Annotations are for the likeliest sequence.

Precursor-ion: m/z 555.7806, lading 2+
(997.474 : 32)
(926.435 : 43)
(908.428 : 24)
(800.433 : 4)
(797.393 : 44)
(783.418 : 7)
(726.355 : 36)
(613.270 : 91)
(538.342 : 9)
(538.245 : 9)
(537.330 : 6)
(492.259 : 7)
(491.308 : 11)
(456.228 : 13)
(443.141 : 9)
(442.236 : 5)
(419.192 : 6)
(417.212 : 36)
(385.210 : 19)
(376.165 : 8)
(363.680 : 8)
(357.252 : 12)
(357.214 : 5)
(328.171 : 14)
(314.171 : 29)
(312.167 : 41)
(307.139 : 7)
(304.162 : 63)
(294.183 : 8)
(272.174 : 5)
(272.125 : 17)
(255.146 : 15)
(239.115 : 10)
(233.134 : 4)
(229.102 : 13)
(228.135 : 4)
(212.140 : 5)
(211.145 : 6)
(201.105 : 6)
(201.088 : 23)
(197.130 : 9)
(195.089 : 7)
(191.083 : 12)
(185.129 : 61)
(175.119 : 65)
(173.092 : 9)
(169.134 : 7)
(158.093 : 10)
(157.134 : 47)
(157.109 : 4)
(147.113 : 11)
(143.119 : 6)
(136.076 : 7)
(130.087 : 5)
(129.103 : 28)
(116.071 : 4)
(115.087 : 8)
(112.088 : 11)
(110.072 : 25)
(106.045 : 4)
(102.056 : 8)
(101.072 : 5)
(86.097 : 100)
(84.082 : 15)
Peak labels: 86.097 -> Imm-L/I | 613.270 -> y5 | 175.119 -> y1 | 304.162 -> y2 | 185.129 -> b2 | 157.134 -> a2 | 797.393 -> y7 | 926.435 -> y8 | 726.355 -> y6 | 997.474 -> y9 | 314.171 -> b3 | 110.072 -> Imm-H | 908.428 -> y8-H2O | 201.088 -> internal-AE | 385.210 -> b4 | 272.125 -> internal-AEA | 112.088 -> Imm-R-NH3 | 158.093 -> y1-NH3 | 173.092 -> internal-AE-CO | 363.680 -> y6^2 | 102.056 -> Imm-E | 195.089 -> internal-GH | 307.139 -> y5^2 | 419.192 -> y3 | 357.214 -> a4 | 157.109 -> y1-H2O
Sequence: LAEAIGHDER - 0.99
Molecular formula: C46H75N15O17
Calculated monoisotopic mass: 1109.5465 Da
Precursor error: +0.1 ppm
Explained intensity: 67%
Cleavages seen: 8 of 9
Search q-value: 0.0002

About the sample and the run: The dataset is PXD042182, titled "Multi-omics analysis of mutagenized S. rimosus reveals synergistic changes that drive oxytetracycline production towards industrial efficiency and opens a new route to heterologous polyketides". The biological source of the sample is Streptomyces rimosus subsp. rimosus. Sample conditions: material: cells. Protein digestion was performed with trypsin. The experiment used Q Exactive HF as its mass spectrometer. The software merged each recognised isotope cluster into one peak at charge 1.